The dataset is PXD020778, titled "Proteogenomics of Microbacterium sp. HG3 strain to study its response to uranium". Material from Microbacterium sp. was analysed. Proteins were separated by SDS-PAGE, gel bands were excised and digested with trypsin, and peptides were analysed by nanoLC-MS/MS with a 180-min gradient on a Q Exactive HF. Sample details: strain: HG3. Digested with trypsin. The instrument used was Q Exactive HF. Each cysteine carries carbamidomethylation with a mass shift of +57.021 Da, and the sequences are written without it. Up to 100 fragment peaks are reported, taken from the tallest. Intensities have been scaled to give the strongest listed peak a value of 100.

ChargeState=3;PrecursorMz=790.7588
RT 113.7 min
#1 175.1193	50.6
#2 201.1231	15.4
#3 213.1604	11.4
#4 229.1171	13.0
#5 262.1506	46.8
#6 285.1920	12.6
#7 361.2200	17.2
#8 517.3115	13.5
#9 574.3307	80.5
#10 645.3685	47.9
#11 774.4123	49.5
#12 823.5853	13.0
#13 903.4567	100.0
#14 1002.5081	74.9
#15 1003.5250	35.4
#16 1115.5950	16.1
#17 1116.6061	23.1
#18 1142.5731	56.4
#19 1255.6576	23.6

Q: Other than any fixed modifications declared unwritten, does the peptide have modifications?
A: Negative.

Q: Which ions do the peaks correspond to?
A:
m/z 175.12: y1
m/z 201.12: VE-CO internal
m/z 213.16: LV internal
m/z 229.12: VE internal
m/z 262.15: y2
m/z 361.22: y3
m/z 517.31: y5
m/z 574.33: y6
m/z 645.37: y7
m/z 774.41: y8
m/z 903.46: y9
m/z 1115.60: y11
m/z 1142.57: b11
m/z 1255.66: b12

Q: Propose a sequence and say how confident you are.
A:
#1 GLRPWDFAAGALLVEEAGGVVSR, probability 99%

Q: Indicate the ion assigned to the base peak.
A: mz=903.4567; ion=y9; description=the last 9 residues (EEAGGVVSR), charge 1+

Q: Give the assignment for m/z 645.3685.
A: m/z 645.3685 is due to y7, that is, the last 7 residues (AGGVVSR), charge 1+.

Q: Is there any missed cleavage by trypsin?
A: No, none.